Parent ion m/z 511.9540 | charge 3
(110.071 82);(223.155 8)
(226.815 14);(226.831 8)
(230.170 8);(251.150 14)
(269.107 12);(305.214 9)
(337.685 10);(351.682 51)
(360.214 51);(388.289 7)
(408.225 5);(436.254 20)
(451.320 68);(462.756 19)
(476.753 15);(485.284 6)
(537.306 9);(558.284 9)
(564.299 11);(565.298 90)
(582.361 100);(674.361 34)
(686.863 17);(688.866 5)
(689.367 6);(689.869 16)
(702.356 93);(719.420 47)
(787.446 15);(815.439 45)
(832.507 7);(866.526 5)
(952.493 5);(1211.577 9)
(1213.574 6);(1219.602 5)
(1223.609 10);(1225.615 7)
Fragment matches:
m/z 582.36: y2
m/z 702.36: b3
m/z 565.30: b2
m/z 110.07: immonium H
m/z 451.32: y1
m/z 360.21: y3^2+
m/z 351.68: b3^2+
m/z 719.42: y3
m/z 815.44: b4
m/z 674.36: a3
m/z 436.25: b1
m/z 476.75: b5^2+
m/z 787.45: a4
m/z 251.15: int. HL
m/z 269.11: int. HM
m/z 305.21: whole tag
m/z 537.31: a2
m/z 223.16: int. HL-CO
m/z 832.51: y4
m/z 485.28: y5^2+
m/z 408.23: b4^2+
m/z 952.49: b5
Ranked matches:
#1 (+304.21)-MEHLHMK(+304.21) (0.99)
Modifications: a TMTpro tag on the N-terminus and a TMTpro tag on K7; Theoretical neutral mass: 1532.8453 Da; Precursor mass error: -3.3 ppm; Matched intensity: 82%; Order not fixed by the main ion series: none

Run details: For digestion, trypsin was used. MS/MS acquired on Orbitrap Fusion Lumos.